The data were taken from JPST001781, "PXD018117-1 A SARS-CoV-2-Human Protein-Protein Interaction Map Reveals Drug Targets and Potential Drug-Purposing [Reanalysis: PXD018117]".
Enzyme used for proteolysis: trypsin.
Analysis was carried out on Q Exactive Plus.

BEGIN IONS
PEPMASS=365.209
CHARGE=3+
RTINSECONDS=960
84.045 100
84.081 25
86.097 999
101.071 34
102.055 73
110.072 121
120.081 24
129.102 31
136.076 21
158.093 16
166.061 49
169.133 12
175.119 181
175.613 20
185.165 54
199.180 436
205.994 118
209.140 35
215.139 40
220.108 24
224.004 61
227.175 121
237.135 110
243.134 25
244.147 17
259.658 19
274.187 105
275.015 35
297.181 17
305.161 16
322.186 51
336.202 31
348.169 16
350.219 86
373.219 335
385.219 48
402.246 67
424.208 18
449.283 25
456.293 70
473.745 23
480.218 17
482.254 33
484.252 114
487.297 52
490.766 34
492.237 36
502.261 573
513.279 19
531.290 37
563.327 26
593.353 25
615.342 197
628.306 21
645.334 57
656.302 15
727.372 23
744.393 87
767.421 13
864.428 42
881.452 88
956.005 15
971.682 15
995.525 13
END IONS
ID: LVHVNEQVR
How sure: 99%
Not ruled out: n/a
Modified residues: none
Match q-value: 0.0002
Order taken from the database: none
Labelled peaks: 84.045: E-H2O immonium, 86.097: L/I immonium, 101.071: Q immonium, 102.055: E immonium, 110.072: H immonium, 158.093: y1-NH3+, 175.119: y1+, 175.613: b3++, 185.165: a2+, 209.140: internal-VH-CO, 237.135: internal-VH, 274.187: y2+, 336.202: internal-VHV, 350.219: b3+, 385.219: y3-NH3+, 402.246: y3+, 449.283: b4+, 480.218: internal-HVNE, 482.254: y8-NH3++, 490.766: y8++, 513.279: y4-H2O+, 531.290: y4+, 563.327: b5+, 628.306: y5-NH3+, 645.334: y5+, 727.372: y6-NH3+, 744.393: y6+, 864.428: y7-NH3+, 881.452: y7+